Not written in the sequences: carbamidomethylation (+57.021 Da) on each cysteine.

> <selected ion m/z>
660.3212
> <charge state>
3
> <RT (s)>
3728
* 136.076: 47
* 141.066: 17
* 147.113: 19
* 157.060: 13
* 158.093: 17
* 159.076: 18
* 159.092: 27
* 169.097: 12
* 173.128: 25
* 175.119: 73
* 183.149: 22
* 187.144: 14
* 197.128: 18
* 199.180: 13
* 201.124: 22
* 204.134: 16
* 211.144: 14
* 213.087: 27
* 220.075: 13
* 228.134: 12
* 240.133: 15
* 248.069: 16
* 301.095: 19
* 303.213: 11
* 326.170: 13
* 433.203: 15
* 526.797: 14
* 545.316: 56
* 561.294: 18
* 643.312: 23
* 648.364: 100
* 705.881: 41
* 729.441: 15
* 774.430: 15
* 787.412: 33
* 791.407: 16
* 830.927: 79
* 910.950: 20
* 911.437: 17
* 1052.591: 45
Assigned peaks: 136.076 immonium Y | 141.066 b2-H2O | 158.093 y1-NH3 | 159.076 b2 | 159.092 immonium W | 175.119 y1 | 220.075 int. SC-CO | 248.069 int. SC | 301.095 b3-H2O | 526.797 y9²⁺ | 648.364 y11²⁺ | 705.881 y12²⁺ | 729.441 y6 | 787.412 y13²⁺ | 830.927 y14²⁺ | 910.950 y15²⁺ | 1052.591 y9
Likeliest peptide: ASCSYDSRPPEWALALR
ID confidence: 0.99
Elemental formula: C86H131N25O27S | Calculated monoisotopic mass: 1977.9367 Da | Matched intensity: 58% | Cleavages seen: 8 of 16 | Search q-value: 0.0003 | Organism: Dreissena polymorpha | Observed mass: 1977.942 Da

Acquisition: Source organism: Dreissena polymorpha. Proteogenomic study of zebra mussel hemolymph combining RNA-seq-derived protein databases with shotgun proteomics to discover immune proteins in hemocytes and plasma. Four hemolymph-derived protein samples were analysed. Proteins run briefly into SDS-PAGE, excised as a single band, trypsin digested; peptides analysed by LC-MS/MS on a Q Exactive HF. Protease for the digest: trypsin.